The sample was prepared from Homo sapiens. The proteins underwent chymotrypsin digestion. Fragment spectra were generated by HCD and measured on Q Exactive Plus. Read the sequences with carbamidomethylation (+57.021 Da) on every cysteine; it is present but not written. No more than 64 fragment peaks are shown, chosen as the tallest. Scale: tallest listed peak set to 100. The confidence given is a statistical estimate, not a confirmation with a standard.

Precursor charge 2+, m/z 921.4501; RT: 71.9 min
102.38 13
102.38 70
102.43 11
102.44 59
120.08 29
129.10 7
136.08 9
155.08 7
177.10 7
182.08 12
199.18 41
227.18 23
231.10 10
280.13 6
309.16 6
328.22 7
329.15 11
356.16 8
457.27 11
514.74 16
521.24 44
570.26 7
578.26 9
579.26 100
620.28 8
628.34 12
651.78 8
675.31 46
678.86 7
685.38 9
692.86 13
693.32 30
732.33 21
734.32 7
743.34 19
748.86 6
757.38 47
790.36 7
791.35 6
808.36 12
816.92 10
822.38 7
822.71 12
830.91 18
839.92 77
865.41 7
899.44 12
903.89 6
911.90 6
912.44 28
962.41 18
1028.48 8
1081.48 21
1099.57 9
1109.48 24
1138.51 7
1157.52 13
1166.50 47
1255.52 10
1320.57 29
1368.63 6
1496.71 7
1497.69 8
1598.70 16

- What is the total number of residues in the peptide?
  14 residues long.

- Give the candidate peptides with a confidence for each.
  IITELDEREREEFY
Estimated probability: 0.99

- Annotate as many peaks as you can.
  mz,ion
120.08,Imm-F
136.08,Imm-Y
182.08,y1
199.18,a2
227.18,b2
231.10,int. TE
328.22,b3
329.15,y2
457.27,b4
514.74,y7^2
570.26,y8-H2O^2
579.26,y8^2
628.34,b10^2
685.38,b6
692.86,b11^2
693.32,y10^2
743.34,y5
748.86,b12-NH3^2
757.38,b12^2
808.36,y12^2
830.91,b13^2
912.44,p-H2O^2
1028.48,y7
1099.57,b9
1157.52,y8
1255.52,y9-NH3
1496.71,b12-NH3
1598.70,y12-NH3
Probable second peptide in the scan: GFGDSRGGGGNFGPGPGSNF, 2+, precursor 920.90. Ions: y2 280.13, y5 521.24, y6 578.26, b6 620.28, y7 675.31, y8 732.33, b8 734.32, b9 791.35, b11 962.41, b12 1109.48, b13 1166.50, b15 1320.57